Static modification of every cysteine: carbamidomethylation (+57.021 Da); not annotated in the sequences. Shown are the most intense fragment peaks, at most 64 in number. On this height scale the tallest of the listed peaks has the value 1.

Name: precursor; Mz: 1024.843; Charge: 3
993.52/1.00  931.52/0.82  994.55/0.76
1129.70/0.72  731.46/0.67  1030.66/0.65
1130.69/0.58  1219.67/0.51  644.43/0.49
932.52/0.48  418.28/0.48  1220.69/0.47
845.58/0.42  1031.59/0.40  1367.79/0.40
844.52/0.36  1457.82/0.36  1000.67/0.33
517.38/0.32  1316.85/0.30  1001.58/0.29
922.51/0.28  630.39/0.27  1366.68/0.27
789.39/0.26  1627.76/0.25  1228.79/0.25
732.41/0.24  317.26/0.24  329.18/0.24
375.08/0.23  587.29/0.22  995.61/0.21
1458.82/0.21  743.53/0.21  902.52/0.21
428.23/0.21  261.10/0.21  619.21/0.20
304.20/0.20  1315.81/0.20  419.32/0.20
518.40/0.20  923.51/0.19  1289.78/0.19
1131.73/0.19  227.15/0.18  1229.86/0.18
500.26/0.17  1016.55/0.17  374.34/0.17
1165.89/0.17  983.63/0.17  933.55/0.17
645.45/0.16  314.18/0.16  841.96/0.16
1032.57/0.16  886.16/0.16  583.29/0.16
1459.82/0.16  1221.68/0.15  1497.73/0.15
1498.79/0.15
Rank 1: [+27.9949]-QFAPIHAEAPEFMEMSVEQEILVTGIK
Confidence: 0.85
Mods: formylation on the N-terminus
Molecular formula: C138H214N32O43S2
Intensity explained: 43%
Bond coverage: 16 of 26
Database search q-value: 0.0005
Stretches of unproven order: Q1-F2, P4-E8, P10-E11, E14-M15, Q19-E20, G25-K27
Ions assigned: 317.26 (y3 +GIK), 418.28 (y4 +T), 517.38 (y5 +V), 630.39 (y6 +L), 743.53 (y7 +I), 1000.67 (y9 +QE), 1129.70 (y10 +E), 1228.79 (y11 +V), 1315.81 (y12 +S), 304.20 (b2 +[+27.9949]-QF), 375.08 (b3 +A), 922.51 (b8), 993.52 (b9 +A), 1219.67 (b11 +PE), 1366.68 (b12 +F), 1497.73 (b13 +M), 1165.89 (b20++), 983.63 (y9-NH3 or y17-NH3++), 923.51 (b8 13C), 994.55 (b9 13C), 1130.69 (y10 13C), 1220.69 (b11 13C), 1229.86 (y11 13C), 1498.79 (b13 13C)

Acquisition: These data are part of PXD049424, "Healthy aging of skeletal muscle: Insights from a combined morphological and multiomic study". Sample organism: Homo sapiens. Sample details: material: skeletal muscle biopsy; clinical group: healthy (no neuromuscular disorder); extract: whole tissue protein lysate, tryptic digest. The digest was prepared with trypsin. Fragmentation by HCD; spectra measured on Orbitrap Fusion Lumos. Expect fragment mass errors of up to 0.5 m/z.